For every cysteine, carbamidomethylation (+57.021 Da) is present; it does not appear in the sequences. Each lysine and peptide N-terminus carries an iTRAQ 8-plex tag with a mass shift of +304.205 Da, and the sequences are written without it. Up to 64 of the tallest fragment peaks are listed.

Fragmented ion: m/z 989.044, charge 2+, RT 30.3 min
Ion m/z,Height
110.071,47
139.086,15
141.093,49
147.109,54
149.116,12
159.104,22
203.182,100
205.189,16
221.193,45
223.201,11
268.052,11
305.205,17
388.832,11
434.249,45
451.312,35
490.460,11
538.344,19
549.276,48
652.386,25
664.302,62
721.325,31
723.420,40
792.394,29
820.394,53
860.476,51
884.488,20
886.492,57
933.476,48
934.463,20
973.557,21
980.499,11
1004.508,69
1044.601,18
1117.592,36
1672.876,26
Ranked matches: {"EDDGVLAIHANSK": "almost certain"}
Modified residues: only the fixed ones | Theoretical neutral mass: 1976.0788 Da | Explained intensity: 57% | Bonds covered: 12 of 12 | Peptide ends: one end was not made by the enzyme
Fragment annotation: 110.07 immonium H, 434.25 b1, 451.31 y1, 538.34 y2, 549.28 b2, 652.39 y3, 664.30 b3, 721.33 b4, 723.42 y4, 792.39 a5, 820.39 b5, 860.48 y5, 933.48 b6, 973.56 y6, 1004.51 b7, 1044.60 y7, 1117.59 b8

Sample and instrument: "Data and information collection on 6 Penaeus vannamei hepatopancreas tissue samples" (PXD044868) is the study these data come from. This sample is of Penaeus vannamei origin. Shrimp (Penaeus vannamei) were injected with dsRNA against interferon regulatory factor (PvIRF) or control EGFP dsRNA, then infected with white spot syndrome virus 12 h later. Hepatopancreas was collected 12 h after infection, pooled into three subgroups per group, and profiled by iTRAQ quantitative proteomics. Experimental condition: material: hepatopancreas; treatment: white spot syndrome virus infection; time: 12 h post infection. Proteins were subjected to digestion with trypsin. The measurements were made on Q Exactive HF.